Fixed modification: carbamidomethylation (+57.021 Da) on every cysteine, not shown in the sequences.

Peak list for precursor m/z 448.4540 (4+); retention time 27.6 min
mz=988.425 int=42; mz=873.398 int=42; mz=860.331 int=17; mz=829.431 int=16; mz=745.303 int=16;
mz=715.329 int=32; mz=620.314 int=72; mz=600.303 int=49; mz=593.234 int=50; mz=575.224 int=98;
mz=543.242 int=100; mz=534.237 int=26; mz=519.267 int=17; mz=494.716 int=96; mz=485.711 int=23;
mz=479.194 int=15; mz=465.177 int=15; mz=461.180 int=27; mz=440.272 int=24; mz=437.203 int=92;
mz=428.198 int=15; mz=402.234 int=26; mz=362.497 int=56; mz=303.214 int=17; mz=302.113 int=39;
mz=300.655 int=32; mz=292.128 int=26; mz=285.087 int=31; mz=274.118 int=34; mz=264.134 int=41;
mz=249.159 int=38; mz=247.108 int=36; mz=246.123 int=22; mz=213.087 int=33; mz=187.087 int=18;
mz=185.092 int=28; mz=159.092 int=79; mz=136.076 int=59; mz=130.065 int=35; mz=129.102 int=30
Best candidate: QYWDIPDGTDCHRK (confidence 99%)
Modified residues: only the fixed ones; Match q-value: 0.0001; Stretches of unproven order: Q1-Y2, W3-D4, G8-T9, R13-K14
Explained peaks: 129.102 [y1-18] | 136.076 [Y immonium] | 159.092 [W immonium] | 185.092 [int PD-28] | 213.087 [int PD] | 264.134 [a2] | 274.118 [b2-18] | 292.128 [b2] | 300.655 [y4^2] | 302.113 [int WD] | 303.214 [y2] | 362.497 [y9^3] | 428.198 [y7-18^2] | 437.203 [y7^2] | 440.272 [y3] | 461.180 [b3-17] | 465.177 [int YWD] | 485.711 [y8-18^2] | 494.716 [y8^2] | 534.237 [y9-18^2] | 543.242 [y9^2] | 575.224 [b4-18] | 593.234 [b4] | 600.303 [y4] | 715.329 [y5] | 873.398 [y7] | 988.425 [y8]

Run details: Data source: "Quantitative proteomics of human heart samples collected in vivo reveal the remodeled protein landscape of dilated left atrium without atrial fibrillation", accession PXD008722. The sample was prepared from Homo sapiens. Experimental condition: material: right atrium biopsy; clinical group: mitral valve regurgitation; fraction: 5. Proteolytic enzyme: trypsin. The mass spectrometer used was Q Exactive, with HCD as the fragmentation method.